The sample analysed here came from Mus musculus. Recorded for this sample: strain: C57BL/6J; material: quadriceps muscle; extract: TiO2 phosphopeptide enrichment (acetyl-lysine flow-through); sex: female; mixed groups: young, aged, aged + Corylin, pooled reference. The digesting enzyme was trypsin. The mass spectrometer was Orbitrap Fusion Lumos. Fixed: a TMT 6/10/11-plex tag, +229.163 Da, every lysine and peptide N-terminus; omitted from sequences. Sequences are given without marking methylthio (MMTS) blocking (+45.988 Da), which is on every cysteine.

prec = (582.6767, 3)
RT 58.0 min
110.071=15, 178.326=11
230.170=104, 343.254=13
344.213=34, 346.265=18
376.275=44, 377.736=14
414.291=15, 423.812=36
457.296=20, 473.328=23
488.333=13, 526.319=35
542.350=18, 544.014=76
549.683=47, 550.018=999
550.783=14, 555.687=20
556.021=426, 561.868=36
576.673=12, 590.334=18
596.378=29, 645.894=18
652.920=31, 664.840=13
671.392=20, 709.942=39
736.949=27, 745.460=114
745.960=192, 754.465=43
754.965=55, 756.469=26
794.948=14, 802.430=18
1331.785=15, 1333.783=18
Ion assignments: {"230.170": "intact tag", "344.213": "b1", "376.275": "y1", "423.812": "y3^2", "457.296": "b2", "488.333": "y4^2", "526.319": "b3-H3PO4", "550.018": "prec-H3PO4^3", "561.868": "y5^2", "576.673": "prec-H2O^3", "596.378": "y6-H3PO4^2", "652.920": "y7-H3PO4^2", "802.430": "b5-H3PO4"}
Candidate: NLS(ph)FEIKK (near certain)
PTMs: phosphorylation on S3
Share of listed intensity explained: 52%
Protein match: Tyrosine-protein phosphatase non-receptor type 12 (Ptpn12, P35831)
Position in protein: 432-439
Species: Mus musculus
Observed mass: 1745.008 Da
Residues whose order the peaks leave open: I6-K7